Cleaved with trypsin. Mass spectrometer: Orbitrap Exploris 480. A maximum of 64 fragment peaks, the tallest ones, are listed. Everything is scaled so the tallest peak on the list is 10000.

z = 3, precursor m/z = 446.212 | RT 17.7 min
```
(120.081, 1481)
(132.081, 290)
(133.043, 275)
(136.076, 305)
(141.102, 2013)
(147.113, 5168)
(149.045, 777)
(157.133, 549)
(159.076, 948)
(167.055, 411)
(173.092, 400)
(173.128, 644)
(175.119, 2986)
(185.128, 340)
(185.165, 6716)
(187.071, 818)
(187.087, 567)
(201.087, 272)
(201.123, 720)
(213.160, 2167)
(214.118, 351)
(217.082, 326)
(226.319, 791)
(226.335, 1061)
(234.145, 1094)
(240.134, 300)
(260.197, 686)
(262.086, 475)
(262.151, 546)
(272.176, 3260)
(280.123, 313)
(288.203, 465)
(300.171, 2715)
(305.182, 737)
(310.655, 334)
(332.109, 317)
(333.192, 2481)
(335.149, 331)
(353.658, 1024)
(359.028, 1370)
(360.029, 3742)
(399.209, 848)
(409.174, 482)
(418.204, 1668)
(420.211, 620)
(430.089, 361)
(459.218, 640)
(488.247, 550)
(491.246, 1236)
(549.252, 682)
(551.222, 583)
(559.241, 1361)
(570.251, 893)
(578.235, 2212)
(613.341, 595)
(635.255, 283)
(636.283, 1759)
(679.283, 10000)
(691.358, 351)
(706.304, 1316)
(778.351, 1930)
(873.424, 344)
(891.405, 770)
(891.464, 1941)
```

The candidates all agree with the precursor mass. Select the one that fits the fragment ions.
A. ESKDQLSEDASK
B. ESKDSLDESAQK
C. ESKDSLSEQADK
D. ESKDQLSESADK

Option A, ESKDQLSEDASK.

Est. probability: 99%
Matched peaks:
- 147.113: y1
- 636.283: y6
- 234.145: y2
- 570.251: b5-H2O
- 305.182: y3
- 549.252: y5
- 459.218: b8++
- 420.211: y4
- 173.092: b3++
- 217.082: b2